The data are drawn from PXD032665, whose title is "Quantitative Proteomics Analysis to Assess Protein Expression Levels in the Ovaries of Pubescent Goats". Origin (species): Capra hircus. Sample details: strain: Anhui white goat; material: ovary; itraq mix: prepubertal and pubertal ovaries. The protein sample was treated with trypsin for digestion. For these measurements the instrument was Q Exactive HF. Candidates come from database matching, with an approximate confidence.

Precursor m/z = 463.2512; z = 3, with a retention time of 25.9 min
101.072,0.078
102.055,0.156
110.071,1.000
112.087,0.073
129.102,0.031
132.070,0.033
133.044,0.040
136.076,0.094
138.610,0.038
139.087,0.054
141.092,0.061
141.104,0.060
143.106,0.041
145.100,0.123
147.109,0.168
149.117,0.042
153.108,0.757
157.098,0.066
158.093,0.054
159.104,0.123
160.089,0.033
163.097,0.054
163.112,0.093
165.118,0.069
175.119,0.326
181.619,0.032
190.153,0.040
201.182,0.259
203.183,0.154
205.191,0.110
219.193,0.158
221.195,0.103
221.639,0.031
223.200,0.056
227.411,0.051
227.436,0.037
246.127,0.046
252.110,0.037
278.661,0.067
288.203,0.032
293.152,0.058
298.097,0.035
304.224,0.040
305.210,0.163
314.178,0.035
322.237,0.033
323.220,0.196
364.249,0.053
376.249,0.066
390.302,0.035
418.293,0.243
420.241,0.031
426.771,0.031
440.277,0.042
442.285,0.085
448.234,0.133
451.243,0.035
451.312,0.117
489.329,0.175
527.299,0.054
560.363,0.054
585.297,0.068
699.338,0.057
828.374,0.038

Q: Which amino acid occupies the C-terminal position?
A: Arginine [R].

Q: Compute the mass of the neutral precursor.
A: The calculation (m/z − 1.00728) × 3 returns 1386.732 Da.

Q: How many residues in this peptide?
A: 9 residues in total.

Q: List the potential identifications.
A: [+304.2054]-LAAENHC[+57.0215]LR
Posterior probability: 99%

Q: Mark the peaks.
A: 175.119 (y1), 288.203 (y2), 448.234 (y3), 585.297 (y4), 293.152 (y4++), 699.338 (y5), 828.374 (y6), 418.293 (b1), 489.329 (b2), 560.363 (b3), 158.093 (y1-NH3), 390.302 (a1), 102.055 (immonium E), 110.071 (immonium H), 112.087 (immonium R-NH3), 133.044 (immonium C(cam)), 305.210 (whole tag)

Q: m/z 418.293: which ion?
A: The ion b1 gives the peak at m/z 418.293; it corresponds to the first residue (L), charge 1+.

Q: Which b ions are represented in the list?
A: b1, b2 and b3.

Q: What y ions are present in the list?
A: y1, y2, y3, y4, y5 and y6.